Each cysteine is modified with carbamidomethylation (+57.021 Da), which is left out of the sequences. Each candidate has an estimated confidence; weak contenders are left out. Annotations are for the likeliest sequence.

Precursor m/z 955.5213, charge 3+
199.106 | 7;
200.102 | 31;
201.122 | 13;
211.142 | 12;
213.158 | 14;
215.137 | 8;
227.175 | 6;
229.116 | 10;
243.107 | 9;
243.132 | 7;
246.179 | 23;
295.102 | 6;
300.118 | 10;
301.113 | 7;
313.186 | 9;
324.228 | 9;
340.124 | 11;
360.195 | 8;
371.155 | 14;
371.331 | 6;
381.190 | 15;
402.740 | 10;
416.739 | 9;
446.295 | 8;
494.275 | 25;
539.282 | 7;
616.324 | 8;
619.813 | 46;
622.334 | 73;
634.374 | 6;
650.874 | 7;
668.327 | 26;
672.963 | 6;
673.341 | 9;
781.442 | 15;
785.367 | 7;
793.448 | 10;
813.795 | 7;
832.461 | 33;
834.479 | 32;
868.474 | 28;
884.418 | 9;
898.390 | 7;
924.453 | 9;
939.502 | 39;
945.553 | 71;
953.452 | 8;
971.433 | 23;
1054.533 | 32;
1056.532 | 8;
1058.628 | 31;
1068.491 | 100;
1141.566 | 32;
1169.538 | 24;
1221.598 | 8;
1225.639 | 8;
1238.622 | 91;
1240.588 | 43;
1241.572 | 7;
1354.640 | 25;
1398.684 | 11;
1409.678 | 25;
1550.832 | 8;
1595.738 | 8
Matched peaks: 246.179 y2, 446.295 y4, 634.374 y6, 781.442 y7, 868.474 y8, 939.502 y9, 1054.533 y10, 1141.566 y11, 1238.622 y12, 619.813 y12²⁺, 1409.678 y14, 213.158 b2, 834.479 b7, 215.137 y4-NH3²⁺, 1221.598 y12-NH3, 668.327 y13-NH3²⁺, 243.107 GQG internal, 300.118 PSD internal, 324.228 PLL internal, 371.155 PSDA internal, 381.190 PPW internal, 494.275 IPPW internal, 622.334 PPWLQ internal
Suggested sequence: VIPPWLQPLLLGQGNPSDASFTSSIVK
Probability correct: 0.90
Modifications: none; Elemental formula: C133H210N32O38; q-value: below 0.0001; From protein: Uncharacterized protein (PTTT1_LOCUS52108, A0A8J9XA50); Residues: 267-293; Species: Phaeodactylum tricornutum; Neutral mass: 2863.542 Da; Order taken from the database: V1-I2, P3-Q7, P8-Q13, G14-N15, T22-S23, S24-I25, V26-K27

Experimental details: In terms of species, the sample is from Phaeodactylum tricornutum. The sample: material: cells. Peptides were produced with trypsin as the protease. The peptides were measured on Q Exactive Plus.